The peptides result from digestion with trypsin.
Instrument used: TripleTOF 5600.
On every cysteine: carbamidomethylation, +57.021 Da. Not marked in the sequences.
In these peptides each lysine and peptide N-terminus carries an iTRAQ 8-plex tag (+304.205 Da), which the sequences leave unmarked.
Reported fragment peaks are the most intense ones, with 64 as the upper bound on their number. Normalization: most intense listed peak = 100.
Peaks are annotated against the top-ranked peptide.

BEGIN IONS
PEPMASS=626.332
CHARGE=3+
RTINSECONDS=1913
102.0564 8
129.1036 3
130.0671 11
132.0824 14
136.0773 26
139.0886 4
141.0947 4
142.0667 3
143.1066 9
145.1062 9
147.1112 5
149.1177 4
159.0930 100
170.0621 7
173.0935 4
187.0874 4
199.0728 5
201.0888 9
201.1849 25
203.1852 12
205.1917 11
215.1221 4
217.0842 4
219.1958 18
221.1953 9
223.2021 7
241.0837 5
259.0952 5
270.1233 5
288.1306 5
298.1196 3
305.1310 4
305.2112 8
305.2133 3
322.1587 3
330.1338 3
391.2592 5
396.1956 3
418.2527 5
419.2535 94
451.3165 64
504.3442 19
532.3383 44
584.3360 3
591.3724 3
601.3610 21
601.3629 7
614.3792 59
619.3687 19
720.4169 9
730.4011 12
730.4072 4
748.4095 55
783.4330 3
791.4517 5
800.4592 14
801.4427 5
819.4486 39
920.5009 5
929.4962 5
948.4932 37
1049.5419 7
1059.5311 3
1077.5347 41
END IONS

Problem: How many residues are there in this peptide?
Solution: Peptide length = 10 residues.

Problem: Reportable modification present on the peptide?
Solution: No modifications to list.

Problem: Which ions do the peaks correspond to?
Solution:
ion	m/z
y1	451.3165
y2	614.3792
y3	800.4592
y4	929.4962
b1	419.2535
b2	532.3383
b3	619.3687
b4	748.4095
b5	819.4486
b6	948.4932
b7	1077.5347
y3-NH3	783.4330
b3-H2O	601.3610
b4-H2O	730.4011
b5-H2O	801.4427
b7-H2O	1059.5311
a1	391.2592
a2	504.3442
a3	591.3724
a4	720.4169
a5	791.4517
a6	920.5009
a7	1049.5419
immonium Y	136.0773
immonium W	159.0930
whole tag	305.2112

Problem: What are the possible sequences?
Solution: NISEAEEWYK
Confidence: confident, 99%

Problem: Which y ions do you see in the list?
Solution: y1, y2, y3 and y4.

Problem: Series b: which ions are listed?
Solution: b1, b2, b3, b4, b5, b6 and b7.

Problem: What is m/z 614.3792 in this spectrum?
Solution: The peak at m/z 614.3792 comes from y2, that is, the last 2 residues (YK), charge 1+.

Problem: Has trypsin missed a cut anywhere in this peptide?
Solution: Missed cleavages: none.